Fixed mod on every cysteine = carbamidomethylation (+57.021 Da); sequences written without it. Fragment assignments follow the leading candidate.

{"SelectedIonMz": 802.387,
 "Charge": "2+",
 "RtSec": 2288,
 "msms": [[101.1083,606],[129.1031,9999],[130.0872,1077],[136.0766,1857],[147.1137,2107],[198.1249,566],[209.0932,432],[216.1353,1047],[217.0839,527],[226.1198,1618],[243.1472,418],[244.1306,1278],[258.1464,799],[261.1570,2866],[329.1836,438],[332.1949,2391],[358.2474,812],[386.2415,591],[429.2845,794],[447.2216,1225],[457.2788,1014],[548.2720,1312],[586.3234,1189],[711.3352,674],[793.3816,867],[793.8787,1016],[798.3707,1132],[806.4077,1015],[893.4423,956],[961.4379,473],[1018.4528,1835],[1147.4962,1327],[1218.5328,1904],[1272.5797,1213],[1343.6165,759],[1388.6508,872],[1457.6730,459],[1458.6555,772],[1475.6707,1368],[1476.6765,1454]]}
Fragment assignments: 147.1137 [y(1) +K], 261.1570 [y(2) +N], 332.1949 [y(3) +A], 447.2216 [y(4) +D], 548.2720 [y(5) +T], 711.3352 [y(6) +Y], 798.3707 [y(7) +S], 961.4379 [y(8) +Y], 1018.4528 [y(9) +G], 1147.4962 [y(10) +E], 1218.5328 [y(11) +A], 1388.6508 [y(13) +GL], 1475.6707 [y(14) +S], 216.1353 [b(2) +KS], 386.2415 [b(4) +GL], 457.2788 [b(5) +A], 586.3234 [b(6) +E], 806.4077 [b(8) +GY], 893.4423 [b(9) +S], 1272.5797 [b(12) +YTD], 1343.6165 [b(13) +A], 1457.6730 [b(14) +N], 129.1031 [y(1)-18], 130.0872 [y(1)-17], 243.1472 [y(2)-18], 244.1306 [y(2)-17], 1458.6555 [y(14)-17], 198.1249 [b(2)-18], 101.1083 [a(1)], 358.2474 [a(4)], 429.2845 [a(5)], 793.3816 [precursor-18(2+)], 793.8787 [precursor-17(2+)], 217.0839 [int TD], 258.1464 [int SGL], 329.1836 [int SGLA], 136.0766 [imm. Y], 1476.6765 [y(14) iso1]
Leading candidate: KSGLAEGYSYTDANK
Conf.: 0.99
Mods: none
Explained intensity: 96%
Bonds covered: 13 of 14
Protein's organism: Candida albicans
Observed mass: 1602.759 Da
Order not shown by the fragments: G3-L4

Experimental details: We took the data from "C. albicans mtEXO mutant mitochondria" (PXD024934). Sample species: Candida albicans. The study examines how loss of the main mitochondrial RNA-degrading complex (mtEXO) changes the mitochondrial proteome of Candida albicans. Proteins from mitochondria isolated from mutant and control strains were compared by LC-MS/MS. The proteins underwent trypsin digestion. Note that the data were acquired on LTQ Orbitrap Elite with HCD fragmentation.